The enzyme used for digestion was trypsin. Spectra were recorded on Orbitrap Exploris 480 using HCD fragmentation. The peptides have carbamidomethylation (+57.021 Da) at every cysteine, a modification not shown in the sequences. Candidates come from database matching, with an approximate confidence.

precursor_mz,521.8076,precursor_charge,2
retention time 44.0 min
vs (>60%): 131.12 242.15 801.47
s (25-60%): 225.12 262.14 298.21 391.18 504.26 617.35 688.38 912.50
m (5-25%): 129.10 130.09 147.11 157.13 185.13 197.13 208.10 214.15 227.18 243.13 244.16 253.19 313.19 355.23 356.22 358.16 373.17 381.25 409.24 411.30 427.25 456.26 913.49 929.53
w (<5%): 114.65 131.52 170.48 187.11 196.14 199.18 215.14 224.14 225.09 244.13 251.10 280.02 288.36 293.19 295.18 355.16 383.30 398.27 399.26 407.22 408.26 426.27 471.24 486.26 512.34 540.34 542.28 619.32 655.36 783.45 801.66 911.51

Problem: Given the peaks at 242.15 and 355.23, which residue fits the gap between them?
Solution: The residue matching the gap of 113.08 is leucine or isoleucine (L/I), residue mass 113.08.

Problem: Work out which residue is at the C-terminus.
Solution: Lysine, K.

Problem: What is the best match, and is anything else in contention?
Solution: LQLAILEDK [0.99]

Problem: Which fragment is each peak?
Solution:
ion	m/z
y1-18	129.10
y1-17	130.09
y1	147.11
internal LA-28	157.13
internal LA	185.13
internal IL-28	199.18
a2	214.15
internal LE-28	215.14
b2-18	224.14
b2-17	225.12
internal IL	227.18
b2	242.15
internal LE	243.13
y2-18	244.13
y2	262.14
internal LAI	298.21
internal QLA	313.19
b3	355.23
internal LED	358.16
y3-18	373.17
y3	391.18
a4	398.27
b4-18	408.26
b4-17	409.24
internal LAIL	411.30
b4	426.27
internal AILE	427.25
y8-18^2	456.26
internal ILED	471.24
y4-18	486.26
y4	504.26
y5	617.35
y6	688.38
y7-18	783.45
y7	801.47
y8-18	911.51
y8-17	912.50
y8	929.53

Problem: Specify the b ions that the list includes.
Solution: b2, b3 and b4.